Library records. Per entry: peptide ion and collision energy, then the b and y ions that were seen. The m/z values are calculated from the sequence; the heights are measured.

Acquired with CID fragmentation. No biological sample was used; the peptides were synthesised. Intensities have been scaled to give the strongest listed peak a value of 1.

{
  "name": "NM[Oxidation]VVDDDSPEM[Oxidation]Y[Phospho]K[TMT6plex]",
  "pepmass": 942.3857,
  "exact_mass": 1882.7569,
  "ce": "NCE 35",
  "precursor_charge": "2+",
  "peaks": [[262.086, 0.010, "b2"], [361.154, 0.250, "b3"], [376.276, 0.140, "y1"], [460.222, 0.200, "b4"], [540.238, 0.030, "y6^2"], [575.249, 0.120, "b5"], [597.751, 0.010, "y7^2"], [619.305, 0.160, "y2"], [655.265, 0.030, "y8^2"], [690.276, 0.150, "b6"], [712.778, 0.050, "y9^2"], [762.312, 0.120, "y10^2"], [766.341, 0.120, "y3"], [805.303, 0.310, "b7"], [811.847, 0.190, "y11^2"], [885.364, 0.200, "y12^2"], [892.335, 0.310, "b8"], [895.383, 0.080, "y4"], [992.436, 1.000, "y5"], [1079.468, 0.620, "y6"], [1118.431, 0.040, "b10"], [1194.495, 0.350, "y7"], [1265.466, 0.040, "b11"], [1309.522, 0.260, "y8"], [1424.549, 0.640, "y9"], [1508.496, 0.080, "b12"], [1523.617, 0.260, "y10"], [1622.686, 0.080, "y11"]]
}

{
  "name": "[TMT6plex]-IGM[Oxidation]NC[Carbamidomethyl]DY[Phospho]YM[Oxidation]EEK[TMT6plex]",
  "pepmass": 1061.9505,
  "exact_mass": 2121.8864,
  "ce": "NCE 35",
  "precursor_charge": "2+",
  "peaks": [[343.254, 0.170, "b1"], [376.276, 0.400, "y1"], [400.276, 0.160, "b2"], [505.318, 0.390, "y2"], [547.311, 0.130, "b3"], [634.361, 0.160, "y3"], [661.354, 0.120, "b4"], [731.777, 0.010, "y8^2"], [781.396, 0.100, "y4"], [788.799, 0.020, "y9^2"], [821.385, 0.080, "b5"], [862.316, 0.030, "y10^2"], [890.827, 0.060, "y11^2"], [936.412, 1.000, "b6"], [944.460, 0.180, "y5"], [1179.441, 0.100, "b7"], [1187.489, 0.860, "y6"], [1302.516, 0.170, "y7"], [1342.505, 0.090, "b8"], [1462.547, 0.070, "y8"], [1489.540, 0.070, "b9"], [1576.590, 0.130, "y9"], [1618.583, 0.210, "b10"], [1723.625, 0.030, "y10"], [1747.625, 0.280, "b11"], [1780.647, 0.170, "y11"]]
}

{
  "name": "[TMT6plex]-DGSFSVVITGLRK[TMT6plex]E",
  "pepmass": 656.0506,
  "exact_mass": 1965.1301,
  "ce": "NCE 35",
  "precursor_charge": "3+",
  "peaks": [[331.213, 0.010, "y3^2"], [345.197, 0.190, "b1"], [387.755, 0.010, "y4^2"], [402.219, 0.130, "b2"], [416.266, 0.050, "y5^2"], [466.790, 0.090, "y6^2"], [489.251, 0.090, "b3"], [505.318, 0.250, "y2"], [523.332, 0.090, "y7^2"], [572.866, 0.120, "y8^2"], [622.400, 0.070, "y9^2"], [636.319, 0.140, "b4"], [661.419, 0.010, "y3"], [665.916, 0.070, "y10^2"], [723.351, 0.260, "b5"], [731.417, 0.210, "b12^2"], [739.451, 0.180, "y11^2"], [774.503, 0.050, "y4"], [782.967, 0.080, "y12^2"], [811.477, 1.000, "y13^2"], [822.419, 0.490, "b6"], [831.525, 0.190, "y5"], [921.488, 0.450, "b7"], [932.573, 0.170, "y6"], [1034.572, 0.130, "b8"], [1045.657, 0.120, "y7"], [1135.620, 0.030, "b9"], [1144.725, 0.080, "y8"], [1192.641, 0.020, "b10"], [1243.794, 0.020, "y9"], [1305.725, 0.010, "b11"], [1330.826, 0.020, "y10"]]
}

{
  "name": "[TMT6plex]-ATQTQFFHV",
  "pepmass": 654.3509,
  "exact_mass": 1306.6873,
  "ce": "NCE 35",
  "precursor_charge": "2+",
  "peaks": [[255.145, 0.230, "y2"], [301.207, 0.020, "b1"], [402.214, 0.100, "y3"], [453.727, 0.190, "y7^2"], [530.314, 0.040, "b3"], [549.282, 0.060, "y4"], [595.811, 0.850, "b8^2"], [631.361, 0.110, "b4"], [759.420, 0.270, "b5"], [778.388, 0.020, "y6"], [906.447, 0.430, "y7"], [1007.495, 0.020, "y8"], [1053.557, 1.000, "b7"]]
}